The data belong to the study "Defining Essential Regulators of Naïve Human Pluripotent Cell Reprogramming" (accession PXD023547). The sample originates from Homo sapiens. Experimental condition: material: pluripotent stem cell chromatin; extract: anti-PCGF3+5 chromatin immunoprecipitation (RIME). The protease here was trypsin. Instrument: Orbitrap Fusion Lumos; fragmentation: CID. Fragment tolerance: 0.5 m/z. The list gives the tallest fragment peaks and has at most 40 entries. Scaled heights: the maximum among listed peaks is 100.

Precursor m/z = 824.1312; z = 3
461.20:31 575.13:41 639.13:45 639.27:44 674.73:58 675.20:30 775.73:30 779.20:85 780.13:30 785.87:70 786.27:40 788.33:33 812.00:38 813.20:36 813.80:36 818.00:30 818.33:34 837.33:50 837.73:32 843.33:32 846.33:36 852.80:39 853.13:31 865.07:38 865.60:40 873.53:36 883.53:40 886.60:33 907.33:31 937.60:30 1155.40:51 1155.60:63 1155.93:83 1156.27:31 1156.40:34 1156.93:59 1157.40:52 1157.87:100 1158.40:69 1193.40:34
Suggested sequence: [+304.2071]-AIK[+304.2071]VEQATK[+114.0317]PSFESGR
Est. probability: 0.30
Other possibilities: none of these (0.70)
Peak labels:
a2 or b3++	461.20
b7++ or b12+++	675.20
y13++	775.73
y7	779.20
y7 isotope	780.13
prec-H2O+++	818.33
y10	1193.40